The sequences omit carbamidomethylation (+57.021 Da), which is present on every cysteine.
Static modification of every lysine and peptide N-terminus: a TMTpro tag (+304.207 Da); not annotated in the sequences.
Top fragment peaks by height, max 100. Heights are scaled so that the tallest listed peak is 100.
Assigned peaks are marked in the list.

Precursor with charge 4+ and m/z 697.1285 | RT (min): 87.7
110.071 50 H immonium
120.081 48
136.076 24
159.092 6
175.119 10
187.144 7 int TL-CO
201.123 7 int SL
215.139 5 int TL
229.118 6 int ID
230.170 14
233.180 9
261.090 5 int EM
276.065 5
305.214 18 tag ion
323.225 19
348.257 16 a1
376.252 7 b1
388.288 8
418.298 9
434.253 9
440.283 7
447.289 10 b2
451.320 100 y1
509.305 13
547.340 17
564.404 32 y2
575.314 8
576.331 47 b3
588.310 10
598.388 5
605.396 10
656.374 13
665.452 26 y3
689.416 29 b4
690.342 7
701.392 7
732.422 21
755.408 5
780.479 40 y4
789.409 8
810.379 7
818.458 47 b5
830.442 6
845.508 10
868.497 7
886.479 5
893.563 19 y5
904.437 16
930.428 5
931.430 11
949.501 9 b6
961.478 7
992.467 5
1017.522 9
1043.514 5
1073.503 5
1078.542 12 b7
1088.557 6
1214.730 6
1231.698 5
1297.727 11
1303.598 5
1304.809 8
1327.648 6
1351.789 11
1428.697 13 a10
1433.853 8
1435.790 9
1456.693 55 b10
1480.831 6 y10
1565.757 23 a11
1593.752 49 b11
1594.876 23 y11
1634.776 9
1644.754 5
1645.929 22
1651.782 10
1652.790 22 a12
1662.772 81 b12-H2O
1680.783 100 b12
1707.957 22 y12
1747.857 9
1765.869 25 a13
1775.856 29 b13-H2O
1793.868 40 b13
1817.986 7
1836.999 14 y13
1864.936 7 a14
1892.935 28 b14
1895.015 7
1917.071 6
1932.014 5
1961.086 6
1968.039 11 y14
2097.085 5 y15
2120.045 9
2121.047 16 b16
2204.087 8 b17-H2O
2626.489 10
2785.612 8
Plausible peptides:
#1 AAELEMELNEHSLVIDTLK, carrying a sodium ion in place of a proton (+21.982 Da) at an undetermined site (confidence 90%)
Species: Rattus norvegicus | Measured neutral mass: 2784.485 Da

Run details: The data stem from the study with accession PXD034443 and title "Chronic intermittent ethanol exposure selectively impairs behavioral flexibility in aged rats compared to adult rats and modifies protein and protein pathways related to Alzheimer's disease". The origin of the sample is Rattus norvegicus. The sample: material: hippocampus; time: aged (70 weeks old at start); tmt mix: ethanol gavage and water gavage rats; fraction: 20. Digest: trypsin. Measured on Q Exactive HF.